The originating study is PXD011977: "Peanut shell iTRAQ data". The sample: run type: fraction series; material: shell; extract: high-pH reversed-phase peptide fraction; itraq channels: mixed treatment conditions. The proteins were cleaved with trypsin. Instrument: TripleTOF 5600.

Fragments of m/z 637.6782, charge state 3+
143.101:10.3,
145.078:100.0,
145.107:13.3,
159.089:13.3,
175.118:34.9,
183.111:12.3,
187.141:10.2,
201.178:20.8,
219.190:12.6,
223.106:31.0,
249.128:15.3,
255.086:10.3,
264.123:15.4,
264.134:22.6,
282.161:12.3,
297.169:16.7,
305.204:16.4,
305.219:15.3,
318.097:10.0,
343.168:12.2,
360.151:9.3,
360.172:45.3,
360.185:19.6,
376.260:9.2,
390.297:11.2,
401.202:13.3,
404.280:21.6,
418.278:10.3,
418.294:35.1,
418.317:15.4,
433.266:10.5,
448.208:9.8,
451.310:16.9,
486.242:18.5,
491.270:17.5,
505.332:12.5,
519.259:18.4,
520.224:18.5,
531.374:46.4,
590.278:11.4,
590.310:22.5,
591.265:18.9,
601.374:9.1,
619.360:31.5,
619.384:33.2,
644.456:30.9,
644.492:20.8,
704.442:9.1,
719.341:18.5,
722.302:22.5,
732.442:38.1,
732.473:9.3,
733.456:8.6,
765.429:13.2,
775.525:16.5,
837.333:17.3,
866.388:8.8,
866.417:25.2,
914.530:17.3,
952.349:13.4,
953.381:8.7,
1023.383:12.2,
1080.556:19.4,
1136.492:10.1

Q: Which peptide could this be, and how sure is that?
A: (itraq8)-VTNLVTLFEAAASDR [90%]

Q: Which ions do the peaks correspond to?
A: {"y_7++": 360.172, "b_4": 732.442, "y_1": 175.118, "b_3": 619.360, "y_11++": 590.310, "b_1": 404.280, "y_7": 719.341, "y_5": 519.259, "b_2": 505.332, "y_6": 590.278, "y_4": 448.208, "y_3-NH3": 360.151, "y_8": 866.388}
Probable co-eluting peptide: (itraq8)-IILMLADDMAC(cam)NAR (3+), giving y_4 520.224, y_5 591.265, y_6 722.302, y_7 837.333